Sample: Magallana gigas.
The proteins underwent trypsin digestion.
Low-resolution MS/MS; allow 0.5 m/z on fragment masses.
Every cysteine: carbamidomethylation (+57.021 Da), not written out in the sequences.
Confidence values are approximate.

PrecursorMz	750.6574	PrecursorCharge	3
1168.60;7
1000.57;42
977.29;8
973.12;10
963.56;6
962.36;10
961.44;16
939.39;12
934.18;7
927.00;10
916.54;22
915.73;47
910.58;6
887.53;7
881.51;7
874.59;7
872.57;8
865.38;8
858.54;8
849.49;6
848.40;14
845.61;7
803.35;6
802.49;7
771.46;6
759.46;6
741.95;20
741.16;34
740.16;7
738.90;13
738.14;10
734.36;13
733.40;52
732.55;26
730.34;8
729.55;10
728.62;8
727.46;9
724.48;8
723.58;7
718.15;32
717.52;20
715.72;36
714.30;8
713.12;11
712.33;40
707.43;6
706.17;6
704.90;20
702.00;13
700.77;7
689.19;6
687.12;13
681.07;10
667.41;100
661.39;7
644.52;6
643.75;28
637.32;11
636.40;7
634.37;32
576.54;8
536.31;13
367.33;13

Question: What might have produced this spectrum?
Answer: YSPEGLSHDSAEEDPFENAR - near certain

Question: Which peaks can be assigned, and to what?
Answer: [(667.41, "y18+++"), (733.40, "y6"), (1000.57, "y18++"), (848.40, "y7"), (367.33, "y6++"), (702.00, "b13++"), (637.32, "b12++"), (977.29, "y8"), (872.57, "b16-H2O++"), (881.51, "b16++"), (887.53, "y16++"), (636.40, "y5"), (802.49, "y14++"), (849.49, "y7 isotope")]

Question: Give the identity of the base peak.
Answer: That's y18+++ at m/z 667.41, in other words the last 18 residues (PEGLSHDSAEEDPFENAR), charge 3+.

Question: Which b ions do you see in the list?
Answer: b12, b13 and b16.

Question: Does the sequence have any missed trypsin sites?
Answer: There are none.